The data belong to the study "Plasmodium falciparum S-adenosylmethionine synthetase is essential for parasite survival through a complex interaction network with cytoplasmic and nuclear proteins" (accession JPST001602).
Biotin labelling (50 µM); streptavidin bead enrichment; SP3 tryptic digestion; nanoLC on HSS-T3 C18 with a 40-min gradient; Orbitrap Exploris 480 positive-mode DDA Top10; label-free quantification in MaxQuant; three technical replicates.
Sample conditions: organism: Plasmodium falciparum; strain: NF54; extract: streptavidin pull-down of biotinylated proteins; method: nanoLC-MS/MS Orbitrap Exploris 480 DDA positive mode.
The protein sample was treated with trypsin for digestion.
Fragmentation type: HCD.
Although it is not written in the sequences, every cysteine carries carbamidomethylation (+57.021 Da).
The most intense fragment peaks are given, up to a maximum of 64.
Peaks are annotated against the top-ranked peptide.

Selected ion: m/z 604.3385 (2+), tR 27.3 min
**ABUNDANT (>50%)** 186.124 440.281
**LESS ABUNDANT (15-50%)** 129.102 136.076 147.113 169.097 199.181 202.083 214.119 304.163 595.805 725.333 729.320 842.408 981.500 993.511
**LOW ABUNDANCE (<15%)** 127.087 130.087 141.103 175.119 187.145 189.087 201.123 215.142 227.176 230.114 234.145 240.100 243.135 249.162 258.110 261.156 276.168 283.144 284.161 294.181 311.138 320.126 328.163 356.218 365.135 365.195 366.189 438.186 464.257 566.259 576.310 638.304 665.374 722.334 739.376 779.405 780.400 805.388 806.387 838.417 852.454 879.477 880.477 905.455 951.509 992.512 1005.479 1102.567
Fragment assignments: 175.119 -> y1 +R, 276.168 -> y2 +T, 576.310 -> y5 +SNV, 739.376 -> y6 +Y, 852.454 -> y7 +I, 981.500 -> y8 +E, 227.176 -> b2 +II, 356.218 -> b3 +E, 199.181 -> a2, 136.076 -> Imm-Y
Likeliest peptide: IIEIYSNVTR, almost certain, 99%
Calculated monoisotopic mass: 1206.6608 Da
Mass error: +1.3 ppm
Intensity explained: 16%
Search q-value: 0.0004
Neutral mass: 1206.662 Da
Stretches of unproven order: S6-V8